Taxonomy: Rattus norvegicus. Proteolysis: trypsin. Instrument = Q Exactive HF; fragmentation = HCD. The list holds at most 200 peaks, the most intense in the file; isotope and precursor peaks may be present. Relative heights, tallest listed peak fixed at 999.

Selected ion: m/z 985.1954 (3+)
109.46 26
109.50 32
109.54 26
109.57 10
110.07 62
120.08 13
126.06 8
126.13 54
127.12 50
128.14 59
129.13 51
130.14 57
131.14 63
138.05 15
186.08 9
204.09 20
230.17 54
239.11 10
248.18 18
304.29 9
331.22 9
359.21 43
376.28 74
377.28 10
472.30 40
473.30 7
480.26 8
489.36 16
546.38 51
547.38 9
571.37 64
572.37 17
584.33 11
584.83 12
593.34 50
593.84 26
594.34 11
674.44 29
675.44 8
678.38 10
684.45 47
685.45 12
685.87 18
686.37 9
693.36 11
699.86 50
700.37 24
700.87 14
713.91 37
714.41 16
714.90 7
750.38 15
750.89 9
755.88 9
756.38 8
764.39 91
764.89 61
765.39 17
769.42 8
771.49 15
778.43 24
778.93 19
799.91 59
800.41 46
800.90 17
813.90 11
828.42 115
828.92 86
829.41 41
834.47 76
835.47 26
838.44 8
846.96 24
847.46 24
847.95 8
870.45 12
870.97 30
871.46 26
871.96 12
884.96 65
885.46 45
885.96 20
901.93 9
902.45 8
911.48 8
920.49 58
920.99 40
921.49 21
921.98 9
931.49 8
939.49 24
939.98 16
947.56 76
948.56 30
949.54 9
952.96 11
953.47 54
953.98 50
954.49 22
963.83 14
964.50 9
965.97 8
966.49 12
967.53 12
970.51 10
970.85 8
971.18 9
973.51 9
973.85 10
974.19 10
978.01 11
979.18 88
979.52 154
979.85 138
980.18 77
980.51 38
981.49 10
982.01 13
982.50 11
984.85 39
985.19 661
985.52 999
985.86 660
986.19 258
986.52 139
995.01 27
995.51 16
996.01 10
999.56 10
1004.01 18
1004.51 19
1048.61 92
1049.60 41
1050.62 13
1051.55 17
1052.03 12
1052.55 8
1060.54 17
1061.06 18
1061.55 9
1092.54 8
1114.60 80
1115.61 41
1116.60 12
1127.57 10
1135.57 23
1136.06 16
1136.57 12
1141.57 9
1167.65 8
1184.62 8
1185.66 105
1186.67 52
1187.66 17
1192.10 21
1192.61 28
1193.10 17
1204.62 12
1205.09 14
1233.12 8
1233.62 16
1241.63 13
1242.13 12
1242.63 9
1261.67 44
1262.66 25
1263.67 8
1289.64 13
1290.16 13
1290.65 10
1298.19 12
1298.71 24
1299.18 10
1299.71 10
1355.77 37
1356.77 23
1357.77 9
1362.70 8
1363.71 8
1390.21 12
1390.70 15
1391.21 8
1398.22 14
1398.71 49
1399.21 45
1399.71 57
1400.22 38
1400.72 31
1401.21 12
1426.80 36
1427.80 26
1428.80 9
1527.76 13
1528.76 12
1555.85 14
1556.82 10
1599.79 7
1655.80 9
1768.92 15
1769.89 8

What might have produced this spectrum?
[TMT6plex]-ELVLSNNDFHEAGIHTLC[Carbamidomethyl]QGLK[TMT6plex]
Confidence: confident, 99%

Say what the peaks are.
p+++ isotope at 985.52 | p+++ at 985.19 | p+++ 2nd isotope at 985.86 | p+++ 3rd isotope at 986.19 | p-H2O+++ isotope at 979.52 | p-H2O+++ 2nd isotope at 979.85 | b13++ at 828.42 | y8 at 1185.66 | y7 at 1048.61 | b11++ at 764.39 | p-H2O+++ at 979.18 | b13++ isotope at 828.92 | b8 at 1114.60 | p-H2O+++ 3rd isotope at 980.18 | y6 at 947.56 | y5 at 834.47 | y1 at 376.28 | b14++ at 884.96 | b3 at 571.37 | reporter ion at 131.14 | immonium H at 110.07 | b11++ isotope at 764.89 | reporter ion at 128.14 | b12++ at 799.91 | y14++ at 920.49 | reporter ion at 130.14 | b10 isotope at 1399.71 | reporter ion at 126.13 | cleaved tag at 230.17 | y8 isotope at 1186.67 | reporter ion at 129.13 | y3 at 546.38 | reporter ion at 127.12 | y8++ at 593.34 | b10++ at 699.86 | b10 at 1398.71 | b4 at 684.45 | b12++ isotope at 800.41 | b14++ isotope at 885.46 | b9 at 1261.67 | b1 at 359.21 | y7 isotope at 1049.60 | b8 isotope at 1115.61 | b13++ 2nd isotope at 829.41 | y14++ isotope at 920.99 | b2 at 472.30 | y10 at 1355.77 | y11++ at 713.91 | y11 at 1426.80 | b10 2nd isotope at 1400.72 | y6 isotope at 948.56 | y4 at 674.44 | y19++ isotope at 1192.61 | b16-H2O++ at 995.01 | y8++ isotope at 593.84 | y5 isotope at 835.47 | y11 isotope at 1427.80 | b9 isotope at 1262.66 | y13++ at 846.96 | b10++ isotope at 700.37 | y12++ at 778.43 | y13++ isotope at 847.46 | y18++ at 1135.57 | y10 isotope at 1356.77 | y14++ 2nd isotope at 921.49 | y19++ at 1192.10 | b14++ 2nd isotope at 885.96 | b16++ isotope at 1004.51 | y12++ isotope at 778.93 | b16++ at 1004.01 | b12++ 2nd isotope at 800.90 | b3 isotope at 572.37 | b17-H2O++ at 1051.55 | y8 2nd isotope at 1187.66 | y19++ 2nd isotope at 1193.10 | b11++ 2nd isotope at 765.39 | b20++ isotope at 1233.62 | y11++ isotope at 714.41 | y2 at 489.36 | b16-H2O++ isotope at 995.51 | b5 at 771.49 | b14 at 1768.92 | y12 at 1555.85 | b10++ 2nd isotope at 700.87 | b21++ at 1289.64 | b11 at 1527.76 | immonium F at 120.08 | y20++ at 1241.63 | b11 isotope at 1528.76 | y8-H2O++ isotope at 584.83 | y20++ isotope at 1242.13 | y21++ at 1298.19 | b8 2nd isotope at 1116.60 | b4 isotope at 685.45 | y8-H2O++ at 584.33 | y8++ 2nd isotope at 594.34 | y15++ at 978.01 | y1 isotope at 377.28 | int. HT at 239.11 | b16-H2O++ 2nd isotope at 996.01 | y10++ at 678.38 | b7 at 999.56 | y11 2nd isotope at 1428.80 | a1 at 331.22 | b11-NH3++ at 755.88 | y20++ 2nd isotope at 1242.63 | y3 isotope at 547.38 | y10 2nd isotope at 1357.77 | y12-H2O++ at 769.42 | b11-NH3++ isotope at 756.38 | y14-H2O++ at 911.48 | y13-NH3++ at 838.44 | y8-H2O at 1167.65 | b20++ at 1233.12 | b9 2nd isotope at 1263.67 | y4 isotope at 675.44 | b2 isotope at 473.30

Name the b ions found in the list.
b1, b2, b3, b4, b5, b7, b8, b9, b10, b11, b12, b13, b14, b16, b20 and b21.